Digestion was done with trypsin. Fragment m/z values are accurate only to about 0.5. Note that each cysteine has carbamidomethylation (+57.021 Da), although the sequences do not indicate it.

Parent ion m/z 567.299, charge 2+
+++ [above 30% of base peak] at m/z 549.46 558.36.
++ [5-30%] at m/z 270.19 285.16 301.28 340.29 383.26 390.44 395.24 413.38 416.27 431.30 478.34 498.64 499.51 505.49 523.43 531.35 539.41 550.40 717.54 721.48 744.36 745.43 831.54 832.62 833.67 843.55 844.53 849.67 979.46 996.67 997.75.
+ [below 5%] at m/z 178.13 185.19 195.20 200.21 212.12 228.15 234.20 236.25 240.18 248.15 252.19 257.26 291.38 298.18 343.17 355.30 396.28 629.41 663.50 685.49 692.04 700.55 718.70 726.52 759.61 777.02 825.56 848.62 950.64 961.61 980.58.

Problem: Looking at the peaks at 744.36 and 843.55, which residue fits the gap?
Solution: The peaks are 99.19 apart, matching valine (V) with residue mass 99.07.

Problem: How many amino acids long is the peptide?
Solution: Residue count: 9.

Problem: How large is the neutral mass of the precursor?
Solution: 1132.583 Da, obtained as 2 × (m/z − 1.00728).

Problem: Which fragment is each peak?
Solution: 291.38 = y2 +K[Label:13C(6)15N(2)]K[Label:13C(6)15N(2)], 390.44 = y3 +V, 505.49 = y4 +D, 721.48 = y6 +SE, 849.67 = y7 +Q, 996.67 = y8 +F, 285.16 = b2 +HF, 413.38 = b3 +Q, 629.41 = b5 +SE, 744.36 = b6 +D, 843.55 = b7 +V, 979.46 = b8 +K[Label:13C(6)15N(2)], 831.54 = y7-H2O, 832.62 = y7-NH3, 395.24 = b3-H2O, 726.52 = b6-H2O, 825.56 = b7-H2O, 257.26 = a2, 558.36 = precursor-H2O^2+, 745.43 = b6 iso1, 833.67 = y7-NH3 iso1, 844.53 = b7 iso1, 980.58 = b8 iso1, 997.75 = y8 iso1

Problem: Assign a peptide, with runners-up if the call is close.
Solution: HFQSEDVK[Label:13C(6)15N(2)]K[Label:13C(6)15N(2)]
Confidence: 99%
Lower-ranked matches: nothing close

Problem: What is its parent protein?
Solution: Glucose-6-phosphate 1-dehydrogenase (zwf, A0A0H3KGM7), residues 278 to 286.

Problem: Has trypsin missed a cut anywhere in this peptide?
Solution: Missed sites: 0.